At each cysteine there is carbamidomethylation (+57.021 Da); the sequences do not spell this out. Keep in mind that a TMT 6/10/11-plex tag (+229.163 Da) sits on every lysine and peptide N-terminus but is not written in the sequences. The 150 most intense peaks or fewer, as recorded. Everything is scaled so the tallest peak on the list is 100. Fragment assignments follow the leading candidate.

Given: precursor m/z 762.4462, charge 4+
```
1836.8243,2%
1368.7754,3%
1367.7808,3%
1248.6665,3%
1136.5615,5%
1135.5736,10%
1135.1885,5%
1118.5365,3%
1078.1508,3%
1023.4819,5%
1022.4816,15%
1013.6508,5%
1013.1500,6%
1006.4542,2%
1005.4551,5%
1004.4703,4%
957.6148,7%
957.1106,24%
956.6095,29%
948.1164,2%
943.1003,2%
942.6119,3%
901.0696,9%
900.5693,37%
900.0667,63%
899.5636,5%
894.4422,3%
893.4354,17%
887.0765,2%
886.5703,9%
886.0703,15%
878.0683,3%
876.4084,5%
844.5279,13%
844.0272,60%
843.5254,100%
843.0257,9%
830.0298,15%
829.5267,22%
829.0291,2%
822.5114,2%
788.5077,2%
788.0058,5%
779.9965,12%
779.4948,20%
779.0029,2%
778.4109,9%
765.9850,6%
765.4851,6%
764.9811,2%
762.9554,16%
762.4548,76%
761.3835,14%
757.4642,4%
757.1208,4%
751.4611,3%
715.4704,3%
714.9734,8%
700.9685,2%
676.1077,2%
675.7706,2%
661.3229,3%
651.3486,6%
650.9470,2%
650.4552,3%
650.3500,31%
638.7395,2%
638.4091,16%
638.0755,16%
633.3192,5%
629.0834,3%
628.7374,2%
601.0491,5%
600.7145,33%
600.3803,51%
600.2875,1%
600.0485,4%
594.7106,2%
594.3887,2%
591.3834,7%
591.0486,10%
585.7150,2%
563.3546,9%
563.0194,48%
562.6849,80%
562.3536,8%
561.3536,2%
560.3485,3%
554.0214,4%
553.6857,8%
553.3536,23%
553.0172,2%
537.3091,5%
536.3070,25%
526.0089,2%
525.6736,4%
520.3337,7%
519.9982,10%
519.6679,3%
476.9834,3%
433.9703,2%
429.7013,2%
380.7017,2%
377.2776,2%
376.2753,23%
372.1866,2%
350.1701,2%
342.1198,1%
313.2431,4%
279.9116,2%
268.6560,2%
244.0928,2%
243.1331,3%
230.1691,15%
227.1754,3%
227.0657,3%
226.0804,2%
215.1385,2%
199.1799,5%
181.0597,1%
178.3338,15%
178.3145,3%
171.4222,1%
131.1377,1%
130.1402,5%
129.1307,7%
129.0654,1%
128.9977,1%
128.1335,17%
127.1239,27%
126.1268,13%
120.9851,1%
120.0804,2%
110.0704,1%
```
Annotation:
* 126.1268 = reporter ion
* 127.1239 = reporter ion
* 128.1335 = reporter ion
* 129.1307 = reporter ion
* 130.1402 = reporter ion
* 131.1377 = reporter ion
* 199.1799 = internal II-CO
* 215.1385 = internal LE-CO
* 227.1754 = internal II
* 230.1691 = tag ion
* 243.1331 = internal LE
* 244.0928 = internal DQ
* 268.6560 = y2^2+
* 376.2753 = y1
* 377.2776 = y1 isotope
* 433.9703 = b5^3+
* 476.9834 = b6^3+
* 519.9982 = b7^3+
* 520.3337 = b7^3+ isotope
* 536.3070 = y2
* 537.3091 = y2 isotope
* 562.6849 = b8^3+
* 563.0194 = b8^3+ isotope
* 563.3546 = b8^3+ 2nd isotope
* 600.3803 = b9^3+
* 600.7145 = b9^3+ isotope
* 601.0491 = b9^3+ 2nd isotope
* 633.3192 = y3-NH3
* 638.0755 = b10^3+
* 638.4091 = b10^3+ isotope
* 638.7395 = b10^3+ 2nd isotope
* 650.3500 = y3
* 650.4552 = b5^2+
* 651.3486 = y3 isotope
* 675.7706 = b11^3+
* 676.1077 = b11^3+ isotope
* 714.9734 = b6^2+
* 715.4704 = b6^2+ isotope
* 757.1208 = b13^3+
* 778.4109 = y4
* 779.4948 = b7^2+
* 779.9965 = b7^2+ isotope
* 843.5254 = b8^2+
* 844.0272 = b8^2+ isotope
* 844.5279 = b8^2+ 2nd isotope
* 876.4084 = y5-NH3
* 893.4354 = y5
* 894.4422 = y5 isotope
* 900.0667 = b9^2+
* 900.5693 = b9^2+ isotope
* 901.0696 = b9^2+ 2nd isotope
* 956.6095 = b10^2+
* 957.1106 = b10^2+ isotope
* 957.6148 = b10^2+ 2nd isotope
* 1004.4703 = y6-H2O
* 1005.4551 = y6-NH3
* 1006.4542 = y6-NH3 isotope
* 1013.1500 = b11^2+
* 1013.6508 = b11^2+ isotope
* 1022.4816 = y6
* 1023.4819 = y6 isotope
* 1118.5365 = y7-NH3
* 1135.1885 = b13^2+
Ranked matches: {"LKKLEEEQIILEDQNCK": "99%"}
Modified residues: only the fixed ones; Theoretical neutral mass: 3045.7555 Da; Precursor mass error: +0.0 ppm; Intensity explained: 70%; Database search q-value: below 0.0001

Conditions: The origin of the sample is Homo sapiens. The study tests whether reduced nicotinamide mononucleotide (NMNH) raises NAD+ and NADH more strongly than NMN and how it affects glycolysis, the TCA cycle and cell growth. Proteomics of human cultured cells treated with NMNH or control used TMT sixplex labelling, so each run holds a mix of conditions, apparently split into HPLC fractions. Recorded for this sample: material: cultured cells. For digestion, trypsin was used. MS/MS on Orbitrap Fusion Lumos, fragmentation by HCD.